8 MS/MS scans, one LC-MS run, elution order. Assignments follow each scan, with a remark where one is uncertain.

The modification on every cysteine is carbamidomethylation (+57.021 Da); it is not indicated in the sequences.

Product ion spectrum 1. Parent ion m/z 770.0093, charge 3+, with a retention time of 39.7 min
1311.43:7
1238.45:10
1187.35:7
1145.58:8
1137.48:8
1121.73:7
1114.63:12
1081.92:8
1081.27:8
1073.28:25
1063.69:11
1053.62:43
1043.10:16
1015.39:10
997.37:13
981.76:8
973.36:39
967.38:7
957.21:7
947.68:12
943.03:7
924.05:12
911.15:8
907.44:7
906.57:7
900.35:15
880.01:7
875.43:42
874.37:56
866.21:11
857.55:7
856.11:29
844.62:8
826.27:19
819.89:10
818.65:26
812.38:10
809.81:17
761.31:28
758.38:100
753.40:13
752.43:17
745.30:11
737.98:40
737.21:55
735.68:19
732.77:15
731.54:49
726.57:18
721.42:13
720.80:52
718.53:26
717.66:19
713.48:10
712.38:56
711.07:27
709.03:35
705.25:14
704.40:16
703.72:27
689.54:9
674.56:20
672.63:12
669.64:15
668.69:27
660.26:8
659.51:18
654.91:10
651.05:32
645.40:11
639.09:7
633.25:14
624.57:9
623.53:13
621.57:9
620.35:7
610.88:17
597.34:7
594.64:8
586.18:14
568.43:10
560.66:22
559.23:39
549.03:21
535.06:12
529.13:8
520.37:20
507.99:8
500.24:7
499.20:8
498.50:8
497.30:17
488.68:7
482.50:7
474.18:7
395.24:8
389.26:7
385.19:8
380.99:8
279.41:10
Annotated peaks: {"559.23": "y5", "874.37": "y8 +NSN", "973.36": "y9 +V", "594.64": "y11++ +LT", "497.30": "b8++", "717.66": "b12++", "818.65": "b14++ +NS", "924.05": "b16++ +NP", "1081.27": "b19++ +DTV", "826.27": "b15-H3PO4++", "668.69": "b12-H3PO4++ or b11++", "737.21": "precursor-H3PO4+++"}
Peptide candidates: {"SKSNS(ph)LS(ph)EQLTVNSNPDTVK": "long shot, 25%", "S(ph)KS(ph)NSLSEQLTVNSNPDTVK": "long shot, 25%", "S(ph)KSNSLS(ph)EQLTVNSNPDTVK": "long shot, 15%", "S(ph)KSNS(ph)LSEQLTVNSNPDTVK": "long shot, 10%"}
These differ only in where the modification sits.
Measured neutral mass: 2307.006 Da

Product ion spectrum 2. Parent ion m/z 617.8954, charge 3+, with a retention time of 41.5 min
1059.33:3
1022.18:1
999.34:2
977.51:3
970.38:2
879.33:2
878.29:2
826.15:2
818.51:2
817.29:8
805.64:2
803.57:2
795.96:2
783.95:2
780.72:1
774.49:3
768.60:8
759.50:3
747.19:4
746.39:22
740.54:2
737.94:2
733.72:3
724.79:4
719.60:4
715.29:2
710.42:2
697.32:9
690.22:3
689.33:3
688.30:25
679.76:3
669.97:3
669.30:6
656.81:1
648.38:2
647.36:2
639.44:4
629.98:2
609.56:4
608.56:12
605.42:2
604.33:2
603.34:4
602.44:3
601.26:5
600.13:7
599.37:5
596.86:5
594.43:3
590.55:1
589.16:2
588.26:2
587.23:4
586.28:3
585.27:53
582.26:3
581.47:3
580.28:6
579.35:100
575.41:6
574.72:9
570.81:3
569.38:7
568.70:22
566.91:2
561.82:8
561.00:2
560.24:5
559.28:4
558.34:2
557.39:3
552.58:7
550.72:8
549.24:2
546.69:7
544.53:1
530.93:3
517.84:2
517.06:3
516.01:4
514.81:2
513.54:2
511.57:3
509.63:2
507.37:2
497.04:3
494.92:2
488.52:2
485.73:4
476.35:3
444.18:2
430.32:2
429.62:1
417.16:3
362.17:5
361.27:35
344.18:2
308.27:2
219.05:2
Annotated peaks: {"361.27": "y2 +WR", "476.35": "y3 +D", "485.73": "y7++", "669.30": "y10++ +VTS(ph)", "817.29": "y12++ +S(ph)E", "219.05": "b2 +AM(ox)", "746.39": "b12++", "417.16": "b4-H3PO4", "697.32": "b12-H3PO4++ or b6-H2O", "585.27": "precursor-H3PO4+++", "362.17": "y2 isotope"}
Peptide candidates: {"AM(ox)S(ph)EVTS(ph)LHEDDWR": "very likely, 95%"}
Chemical formula: C70H108N20O33P2S; Mass error: +3.2 ppm; Bonds covered: 5 of 13; Taxon: Mus musculus; Measured neutral mass: 1850.664 Da; Order not shown by the fragments: A1-M2, S3-E4, V5-S7, L8-D11, W13-R14

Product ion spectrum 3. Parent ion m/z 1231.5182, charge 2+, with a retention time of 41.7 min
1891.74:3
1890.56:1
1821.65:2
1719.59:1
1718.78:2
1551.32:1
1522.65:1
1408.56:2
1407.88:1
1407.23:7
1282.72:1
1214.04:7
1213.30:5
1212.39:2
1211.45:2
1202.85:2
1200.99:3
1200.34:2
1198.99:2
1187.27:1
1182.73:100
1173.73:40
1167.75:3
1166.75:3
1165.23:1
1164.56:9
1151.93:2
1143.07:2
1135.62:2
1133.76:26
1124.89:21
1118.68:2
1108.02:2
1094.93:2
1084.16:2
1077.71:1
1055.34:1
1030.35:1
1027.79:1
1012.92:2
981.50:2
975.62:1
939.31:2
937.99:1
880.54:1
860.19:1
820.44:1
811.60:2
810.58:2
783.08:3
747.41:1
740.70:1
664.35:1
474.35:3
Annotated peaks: {"474.35": "y4", "783.08": "y7 +AAS(ph)", "1718.78": "y15", "1821.65": "b16", "1182.73": "precursor-H3PO4++", "1719.59": "y15 isotope"}
Peptide candidates: {"SWESSS(ph)PVDRPELEAAS(ph)PTTR": "likely, 70%", "SWESS(ph)SPVDRPELEAAS(ph)PTTR": "long shot, 20%", "SWES(ph)SSPVDRPELEAAS(ph)PTTR": "long shot, 5%"}
These differ only in where the modification sits.
Taxon: Mus musculus; Measured neutral mass: 2461.022 Da

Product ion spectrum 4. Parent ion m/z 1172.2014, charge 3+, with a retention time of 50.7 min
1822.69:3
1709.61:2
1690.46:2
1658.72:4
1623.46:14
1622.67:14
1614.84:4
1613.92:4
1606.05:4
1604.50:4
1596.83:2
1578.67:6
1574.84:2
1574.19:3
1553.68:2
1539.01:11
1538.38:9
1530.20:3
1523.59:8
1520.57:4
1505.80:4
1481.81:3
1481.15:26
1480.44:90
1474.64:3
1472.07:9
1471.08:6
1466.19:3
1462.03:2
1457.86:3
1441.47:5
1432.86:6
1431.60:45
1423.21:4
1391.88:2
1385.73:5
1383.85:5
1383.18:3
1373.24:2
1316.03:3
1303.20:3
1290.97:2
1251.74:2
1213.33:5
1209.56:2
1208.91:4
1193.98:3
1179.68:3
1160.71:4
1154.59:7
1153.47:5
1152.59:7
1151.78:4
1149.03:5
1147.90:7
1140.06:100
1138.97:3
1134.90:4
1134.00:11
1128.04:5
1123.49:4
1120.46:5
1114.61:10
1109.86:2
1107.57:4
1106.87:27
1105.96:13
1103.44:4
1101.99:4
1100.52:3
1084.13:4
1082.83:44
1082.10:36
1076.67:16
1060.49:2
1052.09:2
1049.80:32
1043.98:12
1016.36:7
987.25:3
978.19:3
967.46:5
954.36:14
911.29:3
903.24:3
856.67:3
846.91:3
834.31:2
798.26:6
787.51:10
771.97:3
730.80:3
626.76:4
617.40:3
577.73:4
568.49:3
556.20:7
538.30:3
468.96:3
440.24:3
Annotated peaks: {"440.24": "y4", "787.51": "y7 +PLH", "954.36": "y8 +S(ph)", "1154.59": "y10 +SL", "1251.74": "y11 +P", "1303.20": "y23++", "1431.60": "y25++ +PC", "1480.44": "y26++ +P", "1523.59": "y27++ +S", "1082.10": "y29+++ +PT", "1105.96": "y30+++ +A", "556.20": "b6", "1596.83": "b16", "1538.38": "b28++", "967.46": "y17-H3PO4++", "1474.64": "y27-H3PO4++", "1043.98": "y28-H2O+++", "538.30": "b6-H2O", "1049.80": "y28+++ or y29-H3PO4+++", "1622.67": "y29++ or b30++"}
Peptide candidates: {"AQAPTSPPCNSTPSSLLLNCS(ph)PSLS(ph)PLHPAPR": "very likely, 90%", "AQAPTSPPCNSTPSSLLLNCSPS(ph)LS(ph)PLHPAPR": "long shot, 5%"}
These differ only in where the modification sits.
Chemical formula: C143H234N42O53P2S2; Mass error: +0.0 ppm; Bonds covered: 12 of 31; Taxon: Mus musculus; Measured neutral mass: 3513.582 Da; Order not shown by the fragments: A1-Q2, P4-T5, P8-C9, N10-L16, L17-S21, S23-L24, P26-H28, P29-R32

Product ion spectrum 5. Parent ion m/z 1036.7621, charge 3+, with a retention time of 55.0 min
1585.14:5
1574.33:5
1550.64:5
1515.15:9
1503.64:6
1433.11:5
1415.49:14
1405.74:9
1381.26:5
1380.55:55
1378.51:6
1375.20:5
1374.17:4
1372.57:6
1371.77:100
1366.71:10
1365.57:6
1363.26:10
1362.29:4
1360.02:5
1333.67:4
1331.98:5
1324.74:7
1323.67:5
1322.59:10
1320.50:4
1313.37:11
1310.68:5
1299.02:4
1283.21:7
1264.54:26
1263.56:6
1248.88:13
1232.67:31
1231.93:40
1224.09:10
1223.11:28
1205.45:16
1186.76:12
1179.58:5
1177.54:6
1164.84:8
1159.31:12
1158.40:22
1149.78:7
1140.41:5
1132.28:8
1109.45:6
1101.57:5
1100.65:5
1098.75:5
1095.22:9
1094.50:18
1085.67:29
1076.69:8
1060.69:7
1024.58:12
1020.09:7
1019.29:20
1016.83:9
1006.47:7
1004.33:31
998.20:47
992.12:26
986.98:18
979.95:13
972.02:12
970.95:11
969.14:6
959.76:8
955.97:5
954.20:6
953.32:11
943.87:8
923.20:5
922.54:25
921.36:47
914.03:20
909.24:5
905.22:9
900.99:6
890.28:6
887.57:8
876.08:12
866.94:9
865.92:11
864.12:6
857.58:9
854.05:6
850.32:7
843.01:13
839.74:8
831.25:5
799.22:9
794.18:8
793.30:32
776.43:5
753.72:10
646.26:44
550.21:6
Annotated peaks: {"646.26": "y6", "793.30": "y7 +F", "921.36": "y8 +K", "1264.54": "y11 +TEL", "753.72": "y13++ +EI", "986.98": "y17++", "905.22": "b7", "1094.50": "b19++", "1158.40": "b20++ +K", "1231.93": "b21++ +F", "1380.55": "b24++ +PSI", "1205.45": "b11-H3PO4", "1109.45": "b20-H3PO4++", "1223.11": "b21-H2O++", "1371.77": "b24-H2O++", "1375.20": "b25-H3PO4++", "1004.33": "precursor-H3PO4+++", "794.18": "y7 isotope", "922.54": "y8 isotope"}
Peptide candidates: {"DTYS(ph)DRSGSSS(ph)PDSEITELKFPSISQD": "long shot, 25%", "DT(ph)YSDRSGSSS(ph)PDSEITELKFPSISQD": "long shot, 20%", "DTYS(ph)DRSGSSSPDS(ph)EITELKFPSISQD": "long shot, 5%", "DTY(ph)SDRSGSSS(ph)PDSEITELKFPSISQD": "long shot, 5%"}
These differ only in where the modification sits.
Measured neutral mass: 3107.264 Da

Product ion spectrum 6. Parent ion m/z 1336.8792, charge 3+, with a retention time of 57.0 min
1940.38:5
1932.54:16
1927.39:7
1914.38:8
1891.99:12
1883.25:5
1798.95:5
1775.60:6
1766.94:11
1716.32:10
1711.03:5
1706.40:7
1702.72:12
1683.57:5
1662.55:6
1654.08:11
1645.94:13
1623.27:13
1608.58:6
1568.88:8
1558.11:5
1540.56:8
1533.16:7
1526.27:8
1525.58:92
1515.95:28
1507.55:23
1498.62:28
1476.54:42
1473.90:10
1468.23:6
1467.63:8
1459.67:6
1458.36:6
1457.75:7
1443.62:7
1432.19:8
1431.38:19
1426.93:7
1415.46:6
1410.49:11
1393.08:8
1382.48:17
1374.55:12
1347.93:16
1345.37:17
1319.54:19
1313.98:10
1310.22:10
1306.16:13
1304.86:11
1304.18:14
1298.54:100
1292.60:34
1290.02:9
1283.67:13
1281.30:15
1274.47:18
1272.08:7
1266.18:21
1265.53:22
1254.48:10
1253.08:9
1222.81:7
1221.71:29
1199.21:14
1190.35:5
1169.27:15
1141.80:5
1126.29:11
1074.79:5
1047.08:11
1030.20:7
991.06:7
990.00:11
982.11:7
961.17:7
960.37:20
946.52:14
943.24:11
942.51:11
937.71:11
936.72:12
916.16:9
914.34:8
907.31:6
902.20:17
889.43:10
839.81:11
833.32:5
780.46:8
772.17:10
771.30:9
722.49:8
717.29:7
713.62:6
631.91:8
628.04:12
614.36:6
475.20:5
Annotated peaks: {"1443.62": "y11", "722.49": "y11++", "1891.99": "y15", "946.52": "y15++", "990.00": "y16++ +S", "1347.93": "y23++", "1431.38": "y24++ +S(ph)", "1525.58": "y26++ +ST", "1711.03": "y29++ +EEI", "1265.53": "y32+++ +EDE", "960.37": "b8", "1283.67": "b23++", "1476.54": "y26-H3PO4++", "1274.47": "b23-H2O++", "1883.25": "b33-H3PO4++", "1540.56": "y12-H2O or a14", "1304.18": "precursor-H3PO4+++"}
Peptide candidates: {"SQEDEEEISTS(ph)PGVSEFVSDAFDTCS(ph)LNQEDLRK": "toss-up, 45%", "SQEDEEEISTS(ph)PGVSEFVSDAFDT(ph)CSLNQEDLRK": "toss-up, 45%"}
These differ only in where the modification sits.
Taxon: Mus musculus; Measured neutral mass: 4007.616 Da

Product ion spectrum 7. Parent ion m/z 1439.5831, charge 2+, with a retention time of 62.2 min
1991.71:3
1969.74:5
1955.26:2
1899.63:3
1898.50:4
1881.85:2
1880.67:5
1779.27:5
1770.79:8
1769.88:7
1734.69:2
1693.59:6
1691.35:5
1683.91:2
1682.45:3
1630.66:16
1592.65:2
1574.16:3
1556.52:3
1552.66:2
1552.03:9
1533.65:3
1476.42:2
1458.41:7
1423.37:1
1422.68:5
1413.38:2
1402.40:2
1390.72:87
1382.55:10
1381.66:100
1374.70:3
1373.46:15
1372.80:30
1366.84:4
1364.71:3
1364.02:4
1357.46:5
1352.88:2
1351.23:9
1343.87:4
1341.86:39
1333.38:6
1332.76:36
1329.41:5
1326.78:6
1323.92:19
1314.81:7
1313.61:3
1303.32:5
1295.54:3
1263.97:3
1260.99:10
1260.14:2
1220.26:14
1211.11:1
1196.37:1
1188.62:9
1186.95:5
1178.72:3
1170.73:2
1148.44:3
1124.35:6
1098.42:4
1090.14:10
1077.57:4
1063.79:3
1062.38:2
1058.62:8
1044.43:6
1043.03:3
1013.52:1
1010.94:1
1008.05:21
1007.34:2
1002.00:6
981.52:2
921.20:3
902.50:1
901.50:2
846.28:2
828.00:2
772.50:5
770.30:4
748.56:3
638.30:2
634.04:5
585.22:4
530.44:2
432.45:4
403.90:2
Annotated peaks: {"530.44": "y4", "772.50": "y6 +LE", "901.50": "y7 +E", "1188.62": "y9 +WT", "1422.68": "y11 +AY", "1552.03": "y12 +E", "1769.88": "y14 +SM", "585.22": "b5", "1196.37": "b10", "1533.65": "y12-H2O", "1220.26": "y20-H3PO4++", "1098.42": "b10-H3PO4", "1592.65": "b14-H3PO4", "1390.72": "precursor-H3PO4++", "902.50": "y7 isotope", "1770.79": "y14 isotope"}
Peptide candidates: {"S(ph)SSQDS(ph)LDESMEAYWTELENIKR": "long shot, 35%", "SSS(ph)QDS(ph)LDESMEAYWTELENIKR": "long shot, 30%", "S(ph)SS(ph)QDSLDESMEAYWTELENIKR": "long shot, 10%", "SS(ph)SQDS(ph)LDESMEAYWTELENIKR": "long shot, 10%"}
These differ only in where the modification sits.
Taxon: Mus musculus; Measured neutral mass: 2877.152 Da

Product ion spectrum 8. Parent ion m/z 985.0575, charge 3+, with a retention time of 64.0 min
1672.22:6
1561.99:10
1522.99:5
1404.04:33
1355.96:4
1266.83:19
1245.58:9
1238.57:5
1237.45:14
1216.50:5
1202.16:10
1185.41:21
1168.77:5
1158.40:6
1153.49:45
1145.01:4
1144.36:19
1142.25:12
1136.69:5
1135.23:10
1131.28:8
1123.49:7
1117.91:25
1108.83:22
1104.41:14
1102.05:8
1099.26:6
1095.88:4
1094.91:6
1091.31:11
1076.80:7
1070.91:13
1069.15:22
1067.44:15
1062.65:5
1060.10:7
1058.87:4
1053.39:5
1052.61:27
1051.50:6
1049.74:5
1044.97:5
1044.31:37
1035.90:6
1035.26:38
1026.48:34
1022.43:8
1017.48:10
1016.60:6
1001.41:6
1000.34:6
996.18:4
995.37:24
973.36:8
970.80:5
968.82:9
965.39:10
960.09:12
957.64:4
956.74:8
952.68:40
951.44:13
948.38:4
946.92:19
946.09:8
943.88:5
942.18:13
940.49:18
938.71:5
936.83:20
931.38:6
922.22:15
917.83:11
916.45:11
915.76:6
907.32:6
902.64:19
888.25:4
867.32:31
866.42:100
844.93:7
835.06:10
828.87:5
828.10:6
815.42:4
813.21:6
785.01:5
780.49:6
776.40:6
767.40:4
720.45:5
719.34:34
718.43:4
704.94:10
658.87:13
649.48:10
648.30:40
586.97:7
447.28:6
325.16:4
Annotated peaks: {"648.30": "y6", "719.34": "y7 +A", "866.42": "y8 +F", "965.39": "y9 +V", "1052.61": "y10 +S", "1123.49": "y11 +A", "1070.91": "y19++", "1135.23": "y20++ +K", "813.21": "b7", "960.09": "b8 +F", "915.76": "b15++", "951.44": "b16++ +A", "1044.31": "b18++ +SV", "1117.91": "b19++ +F", "1153.49": "b20++ +A", "1202.16": "b21++ +P", "1245.58": "b22++ +S", "1404.04": "b25++ +FGL", "902.64": "b16-H3PO4++", "946.09": "b17-H3PO4++", "1035.26": "b18-H2O++", "1069.15": "b19-H3PO4++", "1108.83": "b19-H2O++", "1104.41": "b20-H3PO4++", "942.18": "b8-H2O or b16-H2O++", "1144.36": "b10-H3PO4 or b20-H2O++", "952.68": "precursor-H3PO4+++", "649.48": "y6 isotope", "720.45": "y7 isotope", "867.32": "y8 isotope"}
Peptide candidates: {"SEDDS(ph)AKFDS(ph)NEEDTASVFAPSFGLK": "toss-up, 40%", "SEDDS(ph)AKFDSNEEDT(ph)ASVFAPSFGLK": "long shot, 25%", "S(ph)EDDSAKFDS(ph)NEEDTASVFAPSFGLK": "long shot, 15%", "S(ph)EDDSAKFDSNEEDT(ph)ASVFAPSFGLK": "long shot, 10%"}
These differ only in where the modification sits.
Taxon: Mus musculus; Measured neutral mass: 2952.151 Da

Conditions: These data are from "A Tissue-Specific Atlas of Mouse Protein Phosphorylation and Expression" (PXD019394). Biological source: Mus musculus. Recorded for this sample: run type: fraction series; material: testis; extract: phosphopeptides, SCX-IMAC enrichment; fraction: 4. Cleaved with trypsin. The instrument in this experiment was LTQ Orbitrap; ions were fragmented by CID. The fragment scans are low resolution (about ±0.5 m/z).